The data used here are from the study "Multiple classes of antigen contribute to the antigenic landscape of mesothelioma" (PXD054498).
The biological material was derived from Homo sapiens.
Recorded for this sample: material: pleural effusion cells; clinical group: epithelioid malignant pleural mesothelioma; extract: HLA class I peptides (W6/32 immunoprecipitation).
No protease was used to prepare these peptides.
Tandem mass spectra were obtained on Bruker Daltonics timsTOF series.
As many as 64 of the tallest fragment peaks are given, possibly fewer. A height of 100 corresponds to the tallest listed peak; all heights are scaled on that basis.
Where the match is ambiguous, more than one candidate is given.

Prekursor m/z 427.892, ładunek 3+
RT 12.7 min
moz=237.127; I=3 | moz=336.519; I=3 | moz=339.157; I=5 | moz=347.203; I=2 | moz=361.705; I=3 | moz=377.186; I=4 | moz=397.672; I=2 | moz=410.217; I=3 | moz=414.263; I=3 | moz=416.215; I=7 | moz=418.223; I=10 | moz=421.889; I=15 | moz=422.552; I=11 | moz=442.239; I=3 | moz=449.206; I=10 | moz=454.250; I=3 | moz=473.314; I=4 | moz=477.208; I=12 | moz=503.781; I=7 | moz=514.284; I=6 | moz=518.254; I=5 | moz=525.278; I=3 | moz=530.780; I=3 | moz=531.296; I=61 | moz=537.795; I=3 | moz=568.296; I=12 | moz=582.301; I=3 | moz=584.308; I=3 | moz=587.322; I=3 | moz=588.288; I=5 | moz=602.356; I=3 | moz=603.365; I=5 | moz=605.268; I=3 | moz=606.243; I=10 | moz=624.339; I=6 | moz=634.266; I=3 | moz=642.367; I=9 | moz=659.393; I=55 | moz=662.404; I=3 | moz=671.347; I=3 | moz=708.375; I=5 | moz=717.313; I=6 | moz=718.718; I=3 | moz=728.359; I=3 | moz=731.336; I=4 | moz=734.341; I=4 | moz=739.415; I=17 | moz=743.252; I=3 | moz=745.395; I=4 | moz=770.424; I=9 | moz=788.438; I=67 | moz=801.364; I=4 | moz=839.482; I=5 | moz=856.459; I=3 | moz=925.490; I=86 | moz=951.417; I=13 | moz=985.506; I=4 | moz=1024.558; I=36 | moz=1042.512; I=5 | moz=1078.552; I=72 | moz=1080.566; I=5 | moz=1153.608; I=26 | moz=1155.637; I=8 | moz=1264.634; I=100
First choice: QEVHEKLRGW [99%]
Mods: none
Chemical formula: C57H88N18O16
Bond coverage: 7 of 9
Source protein: Triosephosphate isomerase (TPI1, P60174)
Protein positions: 183-192
Annotated peaks:
- 339.16: b3-H2O
- 418.22: y3
- 421.89: precursor-H2O³⁺
- 454.25: y7-H2O²⁺
- 477.21: b4-NH3
- 503.78: y8-H2O²⁺
- 514.28: y4-NH3
- 530.78: b9-NH3²⁺
- 531.30: y4
- 568.30: y9-H2O²⁺
- 605.27: b5-H2O
- 606.24: b5-NH3
- 642.37: y5-NH3
- 659.39: y5
- 734.34: b6-NH3
- 770.42: y6-H2O
- 788.44: y6
- 925.49: y7
- 1024.56: y8
- 1153.61: y9